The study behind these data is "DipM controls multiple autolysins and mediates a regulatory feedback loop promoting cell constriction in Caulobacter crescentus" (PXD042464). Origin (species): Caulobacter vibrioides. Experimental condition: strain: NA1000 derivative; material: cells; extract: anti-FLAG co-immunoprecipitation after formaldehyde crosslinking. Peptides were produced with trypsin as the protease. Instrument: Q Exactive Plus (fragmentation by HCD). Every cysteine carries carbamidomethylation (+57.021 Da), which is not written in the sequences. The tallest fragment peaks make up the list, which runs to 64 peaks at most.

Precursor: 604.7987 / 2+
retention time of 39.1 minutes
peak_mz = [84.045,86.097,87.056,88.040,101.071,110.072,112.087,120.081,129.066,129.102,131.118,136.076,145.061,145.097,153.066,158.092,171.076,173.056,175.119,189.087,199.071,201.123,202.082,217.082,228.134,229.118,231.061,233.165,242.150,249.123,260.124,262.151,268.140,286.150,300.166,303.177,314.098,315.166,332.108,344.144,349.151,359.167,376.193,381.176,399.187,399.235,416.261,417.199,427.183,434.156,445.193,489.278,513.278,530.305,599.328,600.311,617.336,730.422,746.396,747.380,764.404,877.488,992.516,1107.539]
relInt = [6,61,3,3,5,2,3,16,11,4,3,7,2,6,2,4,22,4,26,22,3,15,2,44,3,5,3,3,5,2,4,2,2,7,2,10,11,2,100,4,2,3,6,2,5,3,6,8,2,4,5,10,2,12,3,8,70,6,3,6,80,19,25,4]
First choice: TDDLFSNLQR
Reliability: 99%
Chemical formula: C51H81N15O19 | Calculated mass: 1207.5833 Da | Precursor mass error: -0.4 ppm | Matched intensity: 85% | Measured neutral mass: 1207.583 Da | Stretches of unproven order: none
Annotated peaks: y1 at 175.119 | y2 at 303.177 | y3 at 416.261 | y4 at 530.305 | y5 at 617.336 | y6 at 764.404 | y7 at 877.488 | y8 at 992.516 | y9 at 1107.539 | b2 at 217.082 | b3 at 332.108 | b4 at 445.193 | y1-17 at 158.092 | y2-17 at 286.150 | y3-17 at 399.235 | y4-17 at 513.278 | y5-18 at 599.328 | y5-17 at 600.311 | y5-18(2+) at 300.166 | y6-18 at 746.396 | y6-17 at 747.380 | b2-18 at 199.071 | b3-18 at 314.098 | b4-18 at 427.183 | a2 at 189.087 | a4 at 417.199 | DL-28 internal at 201.123 | SN internal at 202.082 | NL internal at 228.134 | DL internal at 229.118 | DD internal at 231.061 | LQ internal at 242.150 | SNL internal at 315.166 | DDL internal at 344.144 | FSN internal at 349.151 | Q-17 immonium at 84.045 | L/I immonium at 86.097 | N immonium at 87.056 | D immonium at 88.040 | Q immonium at 101.071 | R-17 immonium at 112.087 | F immonium at 120.081